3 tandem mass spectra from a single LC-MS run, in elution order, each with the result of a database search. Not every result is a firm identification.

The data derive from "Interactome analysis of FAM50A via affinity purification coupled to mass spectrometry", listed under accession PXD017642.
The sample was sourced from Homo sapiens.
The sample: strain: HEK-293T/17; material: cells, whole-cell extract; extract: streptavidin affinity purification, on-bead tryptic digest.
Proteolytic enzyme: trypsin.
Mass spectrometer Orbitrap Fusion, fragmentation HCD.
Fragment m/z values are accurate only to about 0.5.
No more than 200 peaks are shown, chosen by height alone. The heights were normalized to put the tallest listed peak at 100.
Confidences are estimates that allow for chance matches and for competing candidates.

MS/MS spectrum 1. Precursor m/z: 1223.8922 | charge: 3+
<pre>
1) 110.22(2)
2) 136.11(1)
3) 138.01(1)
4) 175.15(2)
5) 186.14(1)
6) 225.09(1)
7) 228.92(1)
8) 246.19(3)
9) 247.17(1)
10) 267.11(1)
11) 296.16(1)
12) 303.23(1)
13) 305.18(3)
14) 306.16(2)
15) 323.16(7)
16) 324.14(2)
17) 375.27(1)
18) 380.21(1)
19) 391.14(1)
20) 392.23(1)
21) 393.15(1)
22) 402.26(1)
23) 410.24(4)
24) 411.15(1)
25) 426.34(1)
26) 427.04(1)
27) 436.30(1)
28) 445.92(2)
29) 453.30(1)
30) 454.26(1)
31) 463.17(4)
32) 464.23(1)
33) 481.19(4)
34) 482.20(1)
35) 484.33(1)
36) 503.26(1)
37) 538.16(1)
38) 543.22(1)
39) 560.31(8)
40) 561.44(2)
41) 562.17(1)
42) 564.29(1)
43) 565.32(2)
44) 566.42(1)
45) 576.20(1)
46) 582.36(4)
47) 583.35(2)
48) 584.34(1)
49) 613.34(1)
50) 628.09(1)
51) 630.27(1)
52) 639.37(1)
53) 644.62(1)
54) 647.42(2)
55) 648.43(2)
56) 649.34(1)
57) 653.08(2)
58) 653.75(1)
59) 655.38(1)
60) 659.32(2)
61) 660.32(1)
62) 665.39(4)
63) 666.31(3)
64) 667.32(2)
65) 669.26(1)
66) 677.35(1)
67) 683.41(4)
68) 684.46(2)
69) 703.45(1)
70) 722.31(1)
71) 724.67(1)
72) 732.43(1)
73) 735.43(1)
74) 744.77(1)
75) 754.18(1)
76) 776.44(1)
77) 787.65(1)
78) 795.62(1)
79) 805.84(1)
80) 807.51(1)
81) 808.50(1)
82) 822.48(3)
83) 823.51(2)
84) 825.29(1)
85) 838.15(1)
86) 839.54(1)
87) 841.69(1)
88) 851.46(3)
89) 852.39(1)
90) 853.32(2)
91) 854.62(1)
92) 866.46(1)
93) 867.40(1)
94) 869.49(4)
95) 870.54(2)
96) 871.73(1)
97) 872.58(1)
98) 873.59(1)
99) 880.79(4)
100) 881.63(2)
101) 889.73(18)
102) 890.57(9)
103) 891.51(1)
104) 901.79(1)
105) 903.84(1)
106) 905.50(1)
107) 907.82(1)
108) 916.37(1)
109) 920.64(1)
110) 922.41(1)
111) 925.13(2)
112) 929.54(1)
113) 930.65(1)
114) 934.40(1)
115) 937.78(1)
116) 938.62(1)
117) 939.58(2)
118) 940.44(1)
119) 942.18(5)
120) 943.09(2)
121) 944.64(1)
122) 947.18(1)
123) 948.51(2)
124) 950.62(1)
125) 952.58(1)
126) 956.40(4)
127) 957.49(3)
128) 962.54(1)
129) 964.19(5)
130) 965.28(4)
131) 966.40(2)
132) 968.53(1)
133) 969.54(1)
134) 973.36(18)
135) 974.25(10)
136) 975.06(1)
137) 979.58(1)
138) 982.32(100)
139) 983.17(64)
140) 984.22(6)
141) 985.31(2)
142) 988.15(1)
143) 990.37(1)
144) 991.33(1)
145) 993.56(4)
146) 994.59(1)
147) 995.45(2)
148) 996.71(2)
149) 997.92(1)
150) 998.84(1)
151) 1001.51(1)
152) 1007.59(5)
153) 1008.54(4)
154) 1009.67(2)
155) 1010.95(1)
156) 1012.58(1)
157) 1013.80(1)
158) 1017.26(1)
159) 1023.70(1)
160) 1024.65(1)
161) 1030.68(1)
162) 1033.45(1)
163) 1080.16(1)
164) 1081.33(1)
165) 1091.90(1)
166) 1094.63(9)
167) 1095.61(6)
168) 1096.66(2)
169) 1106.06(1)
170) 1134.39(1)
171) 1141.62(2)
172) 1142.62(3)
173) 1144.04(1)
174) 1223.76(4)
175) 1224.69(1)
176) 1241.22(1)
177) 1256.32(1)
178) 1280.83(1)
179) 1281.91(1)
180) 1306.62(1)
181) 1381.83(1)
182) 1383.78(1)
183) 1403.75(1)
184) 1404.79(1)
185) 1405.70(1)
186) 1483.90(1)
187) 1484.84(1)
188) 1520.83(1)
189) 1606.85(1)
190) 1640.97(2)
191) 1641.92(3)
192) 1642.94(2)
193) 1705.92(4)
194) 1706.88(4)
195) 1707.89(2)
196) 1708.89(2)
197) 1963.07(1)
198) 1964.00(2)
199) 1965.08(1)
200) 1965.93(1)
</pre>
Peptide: not identified

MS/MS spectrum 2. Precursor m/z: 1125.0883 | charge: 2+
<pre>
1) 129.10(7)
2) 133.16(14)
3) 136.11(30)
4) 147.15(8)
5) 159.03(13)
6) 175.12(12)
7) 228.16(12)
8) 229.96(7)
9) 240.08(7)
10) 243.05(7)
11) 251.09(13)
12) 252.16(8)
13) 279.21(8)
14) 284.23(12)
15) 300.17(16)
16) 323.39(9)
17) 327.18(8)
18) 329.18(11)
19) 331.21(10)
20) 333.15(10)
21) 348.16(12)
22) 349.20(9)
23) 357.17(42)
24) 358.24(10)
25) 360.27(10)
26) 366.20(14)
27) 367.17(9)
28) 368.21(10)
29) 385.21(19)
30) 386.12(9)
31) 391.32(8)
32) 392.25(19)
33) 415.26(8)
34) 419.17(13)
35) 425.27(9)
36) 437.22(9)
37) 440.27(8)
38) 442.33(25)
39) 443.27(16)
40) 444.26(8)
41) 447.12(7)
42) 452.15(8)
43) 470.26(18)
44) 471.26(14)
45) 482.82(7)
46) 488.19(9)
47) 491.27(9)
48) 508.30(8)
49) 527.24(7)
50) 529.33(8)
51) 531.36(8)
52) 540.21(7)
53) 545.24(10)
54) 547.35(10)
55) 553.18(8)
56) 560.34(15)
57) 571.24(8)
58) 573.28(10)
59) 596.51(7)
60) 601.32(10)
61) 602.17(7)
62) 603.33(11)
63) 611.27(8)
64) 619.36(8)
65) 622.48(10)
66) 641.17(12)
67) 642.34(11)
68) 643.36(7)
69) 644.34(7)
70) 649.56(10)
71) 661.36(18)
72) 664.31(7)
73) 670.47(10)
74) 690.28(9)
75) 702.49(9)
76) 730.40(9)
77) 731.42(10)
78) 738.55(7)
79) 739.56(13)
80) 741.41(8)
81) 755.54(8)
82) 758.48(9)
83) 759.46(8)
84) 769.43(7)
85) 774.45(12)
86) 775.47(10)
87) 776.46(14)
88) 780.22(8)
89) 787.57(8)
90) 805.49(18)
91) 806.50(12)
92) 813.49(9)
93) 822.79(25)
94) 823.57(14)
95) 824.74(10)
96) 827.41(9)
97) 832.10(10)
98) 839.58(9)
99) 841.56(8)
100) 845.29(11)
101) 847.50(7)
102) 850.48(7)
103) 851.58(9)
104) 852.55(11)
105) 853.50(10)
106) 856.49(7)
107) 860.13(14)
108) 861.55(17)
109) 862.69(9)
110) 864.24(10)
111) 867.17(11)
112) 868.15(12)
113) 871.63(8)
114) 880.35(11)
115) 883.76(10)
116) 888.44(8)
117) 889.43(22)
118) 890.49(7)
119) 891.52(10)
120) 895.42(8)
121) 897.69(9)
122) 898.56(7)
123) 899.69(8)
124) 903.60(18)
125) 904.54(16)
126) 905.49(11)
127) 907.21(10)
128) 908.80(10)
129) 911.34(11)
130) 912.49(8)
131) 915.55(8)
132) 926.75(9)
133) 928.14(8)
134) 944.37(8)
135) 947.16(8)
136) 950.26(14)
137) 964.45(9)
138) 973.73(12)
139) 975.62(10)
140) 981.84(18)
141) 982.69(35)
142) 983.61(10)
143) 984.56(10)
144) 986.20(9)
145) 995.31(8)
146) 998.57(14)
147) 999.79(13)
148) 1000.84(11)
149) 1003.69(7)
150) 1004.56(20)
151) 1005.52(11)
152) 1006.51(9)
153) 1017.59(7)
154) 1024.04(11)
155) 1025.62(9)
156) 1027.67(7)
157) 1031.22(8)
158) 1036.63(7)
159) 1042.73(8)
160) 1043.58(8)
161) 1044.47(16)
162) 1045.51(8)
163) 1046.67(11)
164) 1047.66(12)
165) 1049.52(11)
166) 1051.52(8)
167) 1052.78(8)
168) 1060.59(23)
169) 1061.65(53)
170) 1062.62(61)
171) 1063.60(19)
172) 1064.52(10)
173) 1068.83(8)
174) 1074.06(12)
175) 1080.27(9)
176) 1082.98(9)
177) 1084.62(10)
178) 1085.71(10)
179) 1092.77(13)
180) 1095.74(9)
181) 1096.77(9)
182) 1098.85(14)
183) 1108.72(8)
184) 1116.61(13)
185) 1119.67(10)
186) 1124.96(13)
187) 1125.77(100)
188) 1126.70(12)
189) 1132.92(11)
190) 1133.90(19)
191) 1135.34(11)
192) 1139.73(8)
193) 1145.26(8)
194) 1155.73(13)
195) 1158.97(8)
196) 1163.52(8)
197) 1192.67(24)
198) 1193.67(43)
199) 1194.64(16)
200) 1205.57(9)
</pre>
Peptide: no reliable match

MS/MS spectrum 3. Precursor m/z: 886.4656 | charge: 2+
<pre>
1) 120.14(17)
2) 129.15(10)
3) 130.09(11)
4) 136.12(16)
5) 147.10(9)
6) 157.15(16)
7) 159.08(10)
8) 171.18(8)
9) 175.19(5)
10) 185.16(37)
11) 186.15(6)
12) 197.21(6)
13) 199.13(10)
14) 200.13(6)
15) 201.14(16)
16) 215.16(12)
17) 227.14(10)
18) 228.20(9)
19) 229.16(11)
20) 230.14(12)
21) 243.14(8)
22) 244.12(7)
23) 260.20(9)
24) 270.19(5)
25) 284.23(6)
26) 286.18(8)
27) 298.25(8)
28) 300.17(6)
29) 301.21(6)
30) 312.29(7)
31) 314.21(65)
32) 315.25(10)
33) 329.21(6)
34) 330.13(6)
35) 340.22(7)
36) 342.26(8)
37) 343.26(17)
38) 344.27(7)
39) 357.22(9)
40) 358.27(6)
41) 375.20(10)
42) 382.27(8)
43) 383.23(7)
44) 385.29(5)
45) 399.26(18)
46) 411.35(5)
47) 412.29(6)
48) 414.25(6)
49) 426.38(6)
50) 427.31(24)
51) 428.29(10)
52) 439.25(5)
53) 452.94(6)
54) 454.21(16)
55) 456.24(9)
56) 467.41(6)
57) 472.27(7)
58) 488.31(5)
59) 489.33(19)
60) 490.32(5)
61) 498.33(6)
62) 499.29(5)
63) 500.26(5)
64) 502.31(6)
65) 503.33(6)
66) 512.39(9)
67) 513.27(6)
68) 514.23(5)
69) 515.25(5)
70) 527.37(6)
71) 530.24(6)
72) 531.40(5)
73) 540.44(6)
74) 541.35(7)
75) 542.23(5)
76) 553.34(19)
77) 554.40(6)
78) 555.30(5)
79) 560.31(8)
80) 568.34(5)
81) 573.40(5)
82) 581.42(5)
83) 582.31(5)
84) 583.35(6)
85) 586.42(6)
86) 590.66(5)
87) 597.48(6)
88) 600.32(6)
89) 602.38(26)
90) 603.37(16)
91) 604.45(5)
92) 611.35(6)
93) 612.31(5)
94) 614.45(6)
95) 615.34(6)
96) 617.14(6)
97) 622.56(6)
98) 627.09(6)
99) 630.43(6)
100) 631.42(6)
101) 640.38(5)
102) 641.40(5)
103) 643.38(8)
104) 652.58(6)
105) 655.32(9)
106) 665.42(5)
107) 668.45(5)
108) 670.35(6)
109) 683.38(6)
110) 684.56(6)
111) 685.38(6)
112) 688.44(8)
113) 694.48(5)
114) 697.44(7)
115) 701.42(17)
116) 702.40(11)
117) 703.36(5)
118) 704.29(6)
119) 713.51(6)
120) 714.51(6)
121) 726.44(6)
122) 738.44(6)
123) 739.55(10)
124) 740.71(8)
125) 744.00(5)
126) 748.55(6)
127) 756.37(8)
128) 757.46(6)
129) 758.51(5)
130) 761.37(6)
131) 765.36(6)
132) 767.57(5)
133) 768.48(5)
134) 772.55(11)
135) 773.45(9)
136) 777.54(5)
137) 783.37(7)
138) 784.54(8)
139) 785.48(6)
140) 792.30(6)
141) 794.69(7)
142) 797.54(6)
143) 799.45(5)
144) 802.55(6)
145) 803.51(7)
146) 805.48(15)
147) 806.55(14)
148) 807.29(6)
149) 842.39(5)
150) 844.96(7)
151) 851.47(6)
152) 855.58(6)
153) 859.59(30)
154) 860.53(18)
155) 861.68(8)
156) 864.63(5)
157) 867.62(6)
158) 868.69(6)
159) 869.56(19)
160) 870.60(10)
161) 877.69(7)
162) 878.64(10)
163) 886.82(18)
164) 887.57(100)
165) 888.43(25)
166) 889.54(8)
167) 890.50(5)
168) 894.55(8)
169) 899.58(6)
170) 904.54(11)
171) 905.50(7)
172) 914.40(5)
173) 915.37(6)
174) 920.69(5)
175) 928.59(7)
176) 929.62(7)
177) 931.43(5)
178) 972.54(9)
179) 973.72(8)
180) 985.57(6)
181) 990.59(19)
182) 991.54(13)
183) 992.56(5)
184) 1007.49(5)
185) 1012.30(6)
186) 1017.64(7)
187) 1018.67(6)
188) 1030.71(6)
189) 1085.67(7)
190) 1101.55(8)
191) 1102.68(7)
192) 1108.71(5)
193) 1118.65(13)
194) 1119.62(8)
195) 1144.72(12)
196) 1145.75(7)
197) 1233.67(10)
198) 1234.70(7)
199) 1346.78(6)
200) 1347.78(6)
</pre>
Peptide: unidentified